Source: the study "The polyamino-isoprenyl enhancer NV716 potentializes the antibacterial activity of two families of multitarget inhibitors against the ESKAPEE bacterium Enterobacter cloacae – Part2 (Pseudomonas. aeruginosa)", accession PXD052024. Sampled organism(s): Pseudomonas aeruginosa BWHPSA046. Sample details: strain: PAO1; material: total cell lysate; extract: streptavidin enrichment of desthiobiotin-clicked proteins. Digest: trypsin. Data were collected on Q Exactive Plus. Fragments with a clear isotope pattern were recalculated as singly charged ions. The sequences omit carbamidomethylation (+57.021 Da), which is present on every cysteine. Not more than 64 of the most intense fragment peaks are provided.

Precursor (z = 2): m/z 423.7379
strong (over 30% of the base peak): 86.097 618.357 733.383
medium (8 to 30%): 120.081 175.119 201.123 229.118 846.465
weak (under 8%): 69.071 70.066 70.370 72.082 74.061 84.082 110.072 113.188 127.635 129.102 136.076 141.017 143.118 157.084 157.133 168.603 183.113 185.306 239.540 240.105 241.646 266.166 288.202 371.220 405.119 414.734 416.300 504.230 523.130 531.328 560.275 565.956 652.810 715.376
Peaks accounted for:
86.097	L/I immonium
733.383	y6
618.357	y5
846.465	parent
201.123	a2
229.118	b2
175.119	y1
416.300	y3
531.328	y4
84.082	K-NH3 immonium
414.734	parent-H2O²⁺
715.376	y6-H2O
288.202	y2
266.166	y4²⁺
Rank 1: IDSDKIR
P(correct): 0.99
Chemical formula: C35H63N11O13 | Calculated monoisotopic mass: 845.4607 Da | Mass error: +0.7 ppm | Intensity explained: 79% | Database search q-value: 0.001